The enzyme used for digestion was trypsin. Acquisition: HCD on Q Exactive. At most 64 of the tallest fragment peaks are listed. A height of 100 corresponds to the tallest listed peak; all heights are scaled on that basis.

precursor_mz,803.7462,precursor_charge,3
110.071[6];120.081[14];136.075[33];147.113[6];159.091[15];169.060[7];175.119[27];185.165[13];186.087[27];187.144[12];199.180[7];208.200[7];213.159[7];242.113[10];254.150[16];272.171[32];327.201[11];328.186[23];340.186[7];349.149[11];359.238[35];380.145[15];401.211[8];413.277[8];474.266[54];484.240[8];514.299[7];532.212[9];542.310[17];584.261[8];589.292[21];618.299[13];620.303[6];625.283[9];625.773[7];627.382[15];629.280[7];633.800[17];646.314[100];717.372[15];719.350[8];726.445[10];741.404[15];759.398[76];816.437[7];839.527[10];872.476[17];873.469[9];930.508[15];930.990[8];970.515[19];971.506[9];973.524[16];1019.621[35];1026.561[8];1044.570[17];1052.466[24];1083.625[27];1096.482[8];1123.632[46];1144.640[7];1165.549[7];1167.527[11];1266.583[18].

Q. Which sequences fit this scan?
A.
1) ANYSNPPSHGAAVVATILGN(deam)DALR 0.99

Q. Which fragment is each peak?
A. y1 = 175.119, y3 = 359.238, y4 = 474.266, y5 = 589.292, y6 = 646.314, y7 = 759.398, y8 = 872.476, y9 = 973.524, y10 = 1044.570, y19^2 = 930.508, b2 = 186.087, b3 = 349.149, b11 = 1096.482, b12^2 = 584.261, b13 = 1266.583, b13^2 = 633.800, y10-H2O = 1026.561, b2-NH3 = 169.060, b5-H2O = 532.212, b13-NH3^2 = 625.283, H immonium = 110.071, Y immonium = 136.075

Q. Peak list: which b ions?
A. b2, b3, b11, b12 and b13.

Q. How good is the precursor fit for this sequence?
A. The deviation from the calculated m/z of 803.7434 is +3.5 ppm.

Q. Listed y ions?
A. y1, y3, y4, y5, y6, y7, y8, y9, y10 and y19.

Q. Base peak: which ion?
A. At m/z 646.314: y6, corresponding to the last 6 residues (GNDALR), charge 1+.